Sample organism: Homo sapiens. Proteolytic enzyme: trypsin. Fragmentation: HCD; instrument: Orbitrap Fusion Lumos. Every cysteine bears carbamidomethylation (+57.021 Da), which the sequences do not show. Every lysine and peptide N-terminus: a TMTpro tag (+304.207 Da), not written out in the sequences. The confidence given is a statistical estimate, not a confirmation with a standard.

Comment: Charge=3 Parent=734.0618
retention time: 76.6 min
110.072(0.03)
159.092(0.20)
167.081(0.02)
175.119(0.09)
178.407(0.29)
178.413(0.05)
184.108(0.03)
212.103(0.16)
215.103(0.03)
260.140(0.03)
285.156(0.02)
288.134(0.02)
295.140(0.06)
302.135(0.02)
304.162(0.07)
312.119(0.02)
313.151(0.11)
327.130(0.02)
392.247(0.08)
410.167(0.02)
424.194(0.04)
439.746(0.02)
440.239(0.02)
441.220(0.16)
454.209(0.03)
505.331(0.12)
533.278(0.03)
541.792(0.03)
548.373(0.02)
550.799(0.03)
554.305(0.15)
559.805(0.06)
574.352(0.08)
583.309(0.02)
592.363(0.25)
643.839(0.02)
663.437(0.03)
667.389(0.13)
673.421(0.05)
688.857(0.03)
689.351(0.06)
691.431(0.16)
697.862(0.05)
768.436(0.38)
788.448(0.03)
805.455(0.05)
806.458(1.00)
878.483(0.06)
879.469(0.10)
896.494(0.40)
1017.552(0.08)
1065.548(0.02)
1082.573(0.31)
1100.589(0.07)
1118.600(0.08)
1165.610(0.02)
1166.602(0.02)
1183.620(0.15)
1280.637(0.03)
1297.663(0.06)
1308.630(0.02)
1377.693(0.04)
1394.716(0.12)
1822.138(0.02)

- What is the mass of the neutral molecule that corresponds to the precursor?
  In daltons, 2199.164, from (m/z − 1.00728) × 3.

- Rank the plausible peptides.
    SLSVDPNTWQTLLHER (prob. 99%)

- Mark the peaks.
  110.072 is immonium H, 159.092 is immonium W, 175.119 is y1, 184.108 is PN-CO internal, 212.103 is PN internal, 215.103 is VD internal, 260.140 is TW-CO internal, 288.134 is TW internal, 295.140 is PNT-H2O internal, 302.135 is SVD internal, 304.162 is y2, 313.151 is PNT internal, 327.130 is DPN internal, 392.247 is b1, 424.194 is y3-NH3, 439.746 is y7-H2O^2, 440.239 is y7-NH3^2, 441.220 is y3, 505.331 is b2, 533.278 is y8-NH3^2, 541.792 is y8^2, 554.305 is y4, 574.352 is b3-H2O, 583.309 is y9-H2O^2, 592.363 is b3, 663.437 is a4, 667.389 is y5, 673.421 is b4-H2O, 688.857 is y11-H2O^2, 689.351 is y11-NH3^2, 691.431 is b4, 697.862 is y11^2, 768.436 is y6, 788.448 is b5-H2O, 806.458 is b5, 878.483 is y7-H2O, 879.469 is y7-NH3, 896.494 is y7, 1017.552 is b7, 1065.548 is y8-NH3, 1082.573 is y8, 1100.589 is b8-H2O, 1118.600 is b8, 1165.610 is y9-H2O, 1166.602 is y9-NH3, 1183.620 is y9, 1280.637 is y10-NH3, 1297.663 is y10, 1377.693 is y11-NH3, 1394.716 is y11